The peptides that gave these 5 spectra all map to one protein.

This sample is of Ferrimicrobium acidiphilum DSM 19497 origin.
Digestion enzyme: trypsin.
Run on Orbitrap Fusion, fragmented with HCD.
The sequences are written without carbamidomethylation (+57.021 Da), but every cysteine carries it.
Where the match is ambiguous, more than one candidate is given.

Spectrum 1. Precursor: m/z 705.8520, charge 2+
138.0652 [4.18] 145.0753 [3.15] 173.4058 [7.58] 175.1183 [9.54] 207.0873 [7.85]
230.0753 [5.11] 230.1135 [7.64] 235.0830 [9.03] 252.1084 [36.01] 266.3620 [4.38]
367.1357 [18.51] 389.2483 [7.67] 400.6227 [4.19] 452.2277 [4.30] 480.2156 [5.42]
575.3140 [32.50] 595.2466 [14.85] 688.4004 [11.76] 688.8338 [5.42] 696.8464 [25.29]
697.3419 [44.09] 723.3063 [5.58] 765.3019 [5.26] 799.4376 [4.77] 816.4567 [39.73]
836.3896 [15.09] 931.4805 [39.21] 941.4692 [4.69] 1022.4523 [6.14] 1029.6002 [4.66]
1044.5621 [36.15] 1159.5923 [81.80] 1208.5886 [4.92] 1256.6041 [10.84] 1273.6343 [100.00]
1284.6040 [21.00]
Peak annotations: 175.12 y1 +R, 389.25 y3 +TL, 575.31 y5 +GQ[Deamidated], 688.40 y6 +I, 816.46 y7 +Q, 931.48 y8 +D, 1044.56 y9 +L, 1159.59 y10 +D, 1273.63 y11 +N, 252.11 b2 +HN, 367.14 b3 +D, 480.22 b4 +L, 595.25 b5 +D, 723.31 b6 +Q, 836.39 b7 +I, 1022.45 b9 +GQ[Deamidated], 1256.60 y11-17, 235.08 b2-17, 452.23 a4, 696.85 p-18^2, 697.34 p-17^2, 230.08 ND internal
Hits:
1. HNDLDQIGQ[Deamidated]TLR (confidence 98%)

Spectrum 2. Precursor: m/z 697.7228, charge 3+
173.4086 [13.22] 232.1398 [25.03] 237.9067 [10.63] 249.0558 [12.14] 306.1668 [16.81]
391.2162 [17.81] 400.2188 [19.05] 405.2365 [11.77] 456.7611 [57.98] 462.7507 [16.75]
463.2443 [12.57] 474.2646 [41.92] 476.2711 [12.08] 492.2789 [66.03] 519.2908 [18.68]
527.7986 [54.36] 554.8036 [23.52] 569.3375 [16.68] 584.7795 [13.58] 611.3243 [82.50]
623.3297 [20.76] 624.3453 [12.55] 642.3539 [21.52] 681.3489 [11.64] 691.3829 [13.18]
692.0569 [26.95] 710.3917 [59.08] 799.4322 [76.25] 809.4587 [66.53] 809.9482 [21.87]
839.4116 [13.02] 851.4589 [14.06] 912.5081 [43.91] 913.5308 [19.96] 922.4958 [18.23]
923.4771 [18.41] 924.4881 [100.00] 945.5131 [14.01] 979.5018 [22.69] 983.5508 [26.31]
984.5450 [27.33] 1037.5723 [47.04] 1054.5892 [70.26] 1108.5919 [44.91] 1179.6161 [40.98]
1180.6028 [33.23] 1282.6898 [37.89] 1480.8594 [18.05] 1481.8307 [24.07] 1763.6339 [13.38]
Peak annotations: 474.26 y4, 611.32 y5 +H, 306.17 y5^2, 710.39 y6 +V, 809.46 y7 +V, 405.24 y7^2, 924.49 y8 +D, 462.75 y8^2, 1037.57 y9 +L, 519.29 y9^2, 1108.59 y10 +A, 554.80 y10^2, 569.34 b5, 799.43 b7 +TQ[Deamidated], 400.22 b7^2, 912.51 b8 +L, 456.76 b8^2, 983.55 b9 +A, 492.28 b9^2, 1054.59 b10 +A, 527.80 b10^2, 1282.69 b12 +LD, 691.38 b13^2 +V, 1480.86 b14 +V, 391.22 b7-18^2, 692.06 p-17^3
Hits:
1. RIEAVTQ[Deamidated]LAALDVVHGLER (confidence 95%)

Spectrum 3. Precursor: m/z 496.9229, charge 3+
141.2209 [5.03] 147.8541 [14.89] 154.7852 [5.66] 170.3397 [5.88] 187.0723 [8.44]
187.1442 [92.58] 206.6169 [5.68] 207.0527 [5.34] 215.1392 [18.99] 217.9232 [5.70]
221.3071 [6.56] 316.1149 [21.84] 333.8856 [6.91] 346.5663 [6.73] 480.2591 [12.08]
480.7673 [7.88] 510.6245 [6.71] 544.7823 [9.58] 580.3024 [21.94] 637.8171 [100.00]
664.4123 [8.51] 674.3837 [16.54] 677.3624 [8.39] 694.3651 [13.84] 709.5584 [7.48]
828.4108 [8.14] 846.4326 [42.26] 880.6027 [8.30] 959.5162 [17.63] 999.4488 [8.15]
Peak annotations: 674.38 y5, 846.43 y7 +GN[Deamidated], 959.52 y8 +L, 480.26 y8^2, 544.78 y9^2 +E, 580.30 y10^2 +A, 637.82 y11^2 +D, 215.14 b2 +TL, 187.14 a2, 187.07 DA internal, 316.11 DAE internal
Hits:
1. TLDAELGN[Deamidated]LRQ[Deamidated]EK (confidence 98%)

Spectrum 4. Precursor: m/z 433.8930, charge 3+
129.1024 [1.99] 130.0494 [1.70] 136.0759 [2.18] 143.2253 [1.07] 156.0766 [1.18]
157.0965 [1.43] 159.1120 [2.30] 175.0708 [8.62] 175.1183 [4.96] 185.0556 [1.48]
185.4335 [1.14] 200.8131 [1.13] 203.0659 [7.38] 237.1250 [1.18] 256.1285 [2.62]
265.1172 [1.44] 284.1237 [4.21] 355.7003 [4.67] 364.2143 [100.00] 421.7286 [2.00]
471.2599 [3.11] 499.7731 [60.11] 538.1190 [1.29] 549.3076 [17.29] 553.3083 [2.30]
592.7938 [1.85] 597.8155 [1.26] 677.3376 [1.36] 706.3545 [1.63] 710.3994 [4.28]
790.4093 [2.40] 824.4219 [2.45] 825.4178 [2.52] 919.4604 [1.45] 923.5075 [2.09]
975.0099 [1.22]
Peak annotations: 175.12 y1 +R, 364.21 y6^2, 421.73 y7^2 +D, 471.26 y8^2 +V, 499.77 y9^2 +G, 549.31 y10^2 +V, 203.07 b2 +DS, 710.40 y6-17, 355.70 y6-17^2, 825.42 y7-17, 923.51 y8-18, 185.06 b2-18, 284.12 b3-18, 175.07 a2, 129.10 VG-28 internal, 157.10 VG internal, 553.31 PGRIQ[Deamidated] internal
Hits:
1. DSVGVDPGRIQ[Deamidated]R (confidence 95%)

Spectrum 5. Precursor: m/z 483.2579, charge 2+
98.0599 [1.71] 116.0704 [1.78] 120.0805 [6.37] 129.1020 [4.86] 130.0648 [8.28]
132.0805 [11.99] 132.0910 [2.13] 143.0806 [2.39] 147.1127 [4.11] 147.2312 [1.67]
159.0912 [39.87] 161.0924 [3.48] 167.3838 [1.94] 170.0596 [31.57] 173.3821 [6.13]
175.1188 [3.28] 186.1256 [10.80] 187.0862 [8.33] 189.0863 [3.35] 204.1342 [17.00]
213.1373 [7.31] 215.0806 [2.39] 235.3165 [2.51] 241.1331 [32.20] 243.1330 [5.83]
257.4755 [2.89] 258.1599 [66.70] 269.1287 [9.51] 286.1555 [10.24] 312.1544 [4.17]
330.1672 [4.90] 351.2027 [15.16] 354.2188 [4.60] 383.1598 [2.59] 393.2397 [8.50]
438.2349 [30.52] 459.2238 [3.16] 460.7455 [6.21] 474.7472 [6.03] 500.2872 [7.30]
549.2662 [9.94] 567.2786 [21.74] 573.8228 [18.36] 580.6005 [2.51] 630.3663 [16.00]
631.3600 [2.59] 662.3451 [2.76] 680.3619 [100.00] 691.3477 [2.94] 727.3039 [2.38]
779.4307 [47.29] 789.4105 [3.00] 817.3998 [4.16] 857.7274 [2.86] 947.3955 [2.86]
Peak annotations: 147.11 y1 +K, 204.13 y2 +G, 351.20 y3 +F, 438.23 y4 +S, 567.28 y5 +E, 680.36 y6 +L, 779.43 y7 +V, 286.16 b2 +WV, 129.10 y1-18, 186.13 y2-18, 549.27 y5-18, 662.35 y6-18, 258.16 a2, 474.75 p-17^2, 243.13 LE internal, 312.15 LES-18 internal, 330.17 LES internal, 120.08 imm F, 159.09 imm W
Hits:
1. WVLESFGK (confidence 99%)

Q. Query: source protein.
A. Alanine--tRNA ligase (alaS, A0A0D8FXD1).

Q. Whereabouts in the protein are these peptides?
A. HNDLDQIGQTLR (72-83), DSVGVDPGRIQR (140-151), WVLESFGK (442-449), RIEAVTQLAALDVVHGLER (680-698), TLDAELGNLRQEK (727-739).

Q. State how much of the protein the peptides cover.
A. They cover 64 of 855 residues (7%).